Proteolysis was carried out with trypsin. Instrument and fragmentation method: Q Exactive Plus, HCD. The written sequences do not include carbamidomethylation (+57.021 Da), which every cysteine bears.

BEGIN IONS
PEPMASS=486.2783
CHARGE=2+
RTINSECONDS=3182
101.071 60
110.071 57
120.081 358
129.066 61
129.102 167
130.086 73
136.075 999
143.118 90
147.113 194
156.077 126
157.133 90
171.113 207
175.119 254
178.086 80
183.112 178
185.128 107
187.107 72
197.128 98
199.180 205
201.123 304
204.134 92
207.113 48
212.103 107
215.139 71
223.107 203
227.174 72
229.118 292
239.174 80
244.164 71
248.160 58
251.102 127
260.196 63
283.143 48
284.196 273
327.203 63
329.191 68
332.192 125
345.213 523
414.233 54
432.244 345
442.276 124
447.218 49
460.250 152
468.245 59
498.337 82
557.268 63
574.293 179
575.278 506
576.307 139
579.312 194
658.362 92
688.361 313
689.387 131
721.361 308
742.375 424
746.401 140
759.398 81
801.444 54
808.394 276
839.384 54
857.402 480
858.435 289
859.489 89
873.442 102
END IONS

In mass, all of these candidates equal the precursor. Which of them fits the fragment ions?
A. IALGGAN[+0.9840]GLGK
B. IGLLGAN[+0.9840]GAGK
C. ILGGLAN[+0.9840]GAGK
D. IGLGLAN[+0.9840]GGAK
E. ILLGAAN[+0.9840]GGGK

Option B. The b and y ions that match come to 3 for A, 9 for B, 7 for C, 7 for D and 4 for E.

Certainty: 0.99
Interpreted peaks: 129.102 = y1-18; 130.086 = y1-17; 143.118 = a2; 147.113 = y1; 171.113 = b2; 187.107 = y2-17; 204.134 = y2; 284.196 = b3; 332.192 = y4; 447.218 = y5; 575.278 = y7; 688.361 = y8; 801.444 = y9